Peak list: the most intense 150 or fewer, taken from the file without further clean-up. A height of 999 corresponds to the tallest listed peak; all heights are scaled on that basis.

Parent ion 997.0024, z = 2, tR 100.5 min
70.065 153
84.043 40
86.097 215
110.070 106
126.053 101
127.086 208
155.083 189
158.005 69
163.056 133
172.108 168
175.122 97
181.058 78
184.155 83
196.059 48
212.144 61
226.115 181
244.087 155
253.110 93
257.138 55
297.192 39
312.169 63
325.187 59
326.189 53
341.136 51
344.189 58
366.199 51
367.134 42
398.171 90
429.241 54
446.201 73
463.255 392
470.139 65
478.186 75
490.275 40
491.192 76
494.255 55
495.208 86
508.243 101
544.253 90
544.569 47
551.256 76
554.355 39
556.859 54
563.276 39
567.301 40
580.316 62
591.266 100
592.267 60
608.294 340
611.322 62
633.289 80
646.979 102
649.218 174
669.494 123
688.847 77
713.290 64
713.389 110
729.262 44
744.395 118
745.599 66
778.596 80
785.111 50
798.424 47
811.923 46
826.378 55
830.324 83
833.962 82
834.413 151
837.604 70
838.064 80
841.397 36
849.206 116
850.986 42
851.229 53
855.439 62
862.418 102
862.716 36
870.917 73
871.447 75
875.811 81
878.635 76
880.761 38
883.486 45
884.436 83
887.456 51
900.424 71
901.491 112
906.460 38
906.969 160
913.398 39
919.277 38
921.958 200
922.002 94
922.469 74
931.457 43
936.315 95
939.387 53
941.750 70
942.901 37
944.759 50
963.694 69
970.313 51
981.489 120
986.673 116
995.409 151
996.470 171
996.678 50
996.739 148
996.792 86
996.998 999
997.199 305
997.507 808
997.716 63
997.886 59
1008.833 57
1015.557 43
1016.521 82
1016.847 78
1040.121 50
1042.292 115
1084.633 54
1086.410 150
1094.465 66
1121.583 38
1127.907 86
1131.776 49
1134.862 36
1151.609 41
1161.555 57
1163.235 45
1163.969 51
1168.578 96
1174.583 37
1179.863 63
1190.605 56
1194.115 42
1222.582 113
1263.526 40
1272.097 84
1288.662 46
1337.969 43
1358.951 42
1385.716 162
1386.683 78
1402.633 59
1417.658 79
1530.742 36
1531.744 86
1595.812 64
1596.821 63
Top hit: GPENPIPQNWFHLPIAY
Confidence: 99%
Mods: none; Chemical formula: C96H133N23O24; Calculated mass: 1991.9894 Da; Share of listed intensity explained: 34%; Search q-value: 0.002; Order taken from the database: G1-P2, Q8-F11, I15-A16
Identified fragments: 70.07 imm. P; 84.04 imm. E-H2O; 86.10 imm. L/I; 110.07 imm. H; 127.09 a2; 155.08 b2; 325.19 internal NPI; 366.20 y3; 398.17 b4; 463.26 y4; 478.19 b5-NH3; 495.21 b5; 591.27 b6-NH3; 592.27 b6-NH3 iso1; 608.29 b6; 713.39 y6; 798.42 y13++; 855.44 y14++; 862.42 b15-NH3++; 906.46 b16++; 997.00 parent++; 997.51 parent++ iso1; 1288.66 y10; 1385.72 y11; 1417.66 b12; 1530.74 b13; 1595.81 y13; 1596.82 y13 iso1

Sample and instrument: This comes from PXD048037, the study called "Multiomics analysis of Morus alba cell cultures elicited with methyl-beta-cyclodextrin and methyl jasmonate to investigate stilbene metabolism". The sample is from Morus alba. Conditions of this sample: material: suspension culture cells; extract: total protein, phenol extraction, tryptic digest; time: 48 h. Proteins were proteolysed with trypsin. Data were collected with CID fragmentation on 6550 iFunnel Q-TOF LC/MS.